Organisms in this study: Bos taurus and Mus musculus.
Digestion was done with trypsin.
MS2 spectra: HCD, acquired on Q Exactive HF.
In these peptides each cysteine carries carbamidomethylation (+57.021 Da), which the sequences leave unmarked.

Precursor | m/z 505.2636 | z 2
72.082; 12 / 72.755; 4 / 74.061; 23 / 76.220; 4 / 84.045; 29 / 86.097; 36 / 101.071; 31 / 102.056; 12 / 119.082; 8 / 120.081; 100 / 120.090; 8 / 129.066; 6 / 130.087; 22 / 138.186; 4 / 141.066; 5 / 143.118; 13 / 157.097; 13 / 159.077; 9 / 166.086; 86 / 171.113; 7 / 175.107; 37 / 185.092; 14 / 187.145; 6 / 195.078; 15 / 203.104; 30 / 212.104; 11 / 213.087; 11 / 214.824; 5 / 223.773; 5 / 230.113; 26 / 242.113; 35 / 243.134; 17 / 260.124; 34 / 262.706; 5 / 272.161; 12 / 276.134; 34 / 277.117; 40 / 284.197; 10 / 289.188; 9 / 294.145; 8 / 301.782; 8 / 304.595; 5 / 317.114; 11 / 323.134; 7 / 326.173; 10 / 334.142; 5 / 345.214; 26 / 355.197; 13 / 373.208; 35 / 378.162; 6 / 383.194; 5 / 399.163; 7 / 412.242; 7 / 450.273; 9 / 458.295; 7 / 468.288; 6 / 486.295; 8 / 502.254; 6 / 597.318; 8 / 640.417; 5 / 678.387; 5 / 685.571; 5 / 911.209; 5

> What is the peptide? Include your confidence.
TTGIIETQF - 0.99

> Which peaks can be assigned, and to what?
166.09  y1
294.15  y2
203.10  b2
260.12  b3
373.21  b4
486.30  b5
276.13  y2-H2O
277.12  y2-NH3
378.16  y3-NH3
185.09  b2-H2O
242.11  b3-H2O
355.20  b4-H2O
74.06  a1
175.11  a2
345.21  a4
458.30  a5
141.07  internal TG-H2O
143.12  internal GI-CO
159.08  internal TG
171.11  internal GI
212.10  internal TQ-H2O
230.11  internal TQ
243.13  internal IE
272.16  internal TGI
284.20  internal GII
84.05  E-H2O immonium
86.10  L/I immonium
101.07  Q immonium
102.06  E immonium
120.08  F immonium

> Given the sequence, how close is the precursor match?
Taking 505.2637 as the calculated m/z, the error equals -0.1 ppm.